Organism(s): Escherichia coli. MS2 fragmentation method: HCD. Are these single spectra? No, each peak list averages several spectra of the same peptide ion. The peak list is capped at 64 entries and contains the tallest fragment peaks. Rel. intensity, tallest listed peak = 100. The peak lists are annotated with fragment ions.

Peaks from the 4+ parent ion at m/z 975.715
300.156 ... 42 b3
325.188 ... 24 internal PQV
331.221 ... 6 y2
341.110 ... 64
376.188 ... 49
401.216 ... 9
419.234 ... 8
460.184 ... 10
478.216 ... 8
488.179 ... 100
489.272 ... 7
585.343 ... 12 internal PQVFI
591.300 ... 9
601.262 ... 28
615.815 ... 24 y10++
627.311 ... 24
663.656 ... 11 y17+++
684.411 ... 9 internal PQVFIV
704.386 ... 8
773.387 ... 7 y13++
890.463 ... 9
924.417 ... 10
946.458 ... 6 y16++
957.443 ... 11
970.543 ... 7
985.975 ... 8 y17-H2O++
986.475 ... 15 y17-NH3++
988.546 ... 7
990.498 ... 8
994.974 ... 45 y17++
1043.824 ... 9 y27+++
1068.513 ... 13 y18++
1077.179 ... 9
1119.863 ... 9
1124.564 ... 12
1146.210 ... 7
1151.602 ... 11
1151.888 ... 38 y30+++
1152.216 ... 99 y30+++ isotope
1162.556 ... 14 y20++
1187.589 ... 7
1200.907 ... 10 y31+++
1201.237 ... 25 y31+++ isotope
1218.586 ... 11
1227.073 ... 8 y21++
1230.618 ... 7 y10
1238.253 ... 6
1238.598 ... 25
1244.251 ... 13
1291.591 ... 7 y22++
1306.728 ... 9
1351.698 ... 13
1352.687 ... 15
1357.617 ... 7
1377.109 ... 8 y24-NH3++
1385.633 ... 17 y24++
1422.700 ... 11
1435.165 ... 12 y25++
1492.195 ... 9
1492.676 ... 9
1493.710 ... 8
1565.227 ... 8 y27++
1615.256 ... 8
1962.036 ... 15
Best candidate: GLEFPQVFIVGMEEGMFPSQMSLDEGGRLEEERR - 90%
PTMs: none
Molecular formula: C169H263N45O55S3
Calculated monoisotopic mass: 3898.8328 Da
Explained intensity: 45%
Bonds covered: 14 of 33
Protein match: DNA helicase II (uvrD, P03018)
Protein positions: 564-597
Order not fixed by the main ion series: G1-E3, P5-V7, F8-I9, G11-M12, G15-M16, S19-M21, S22-D24, E25-E32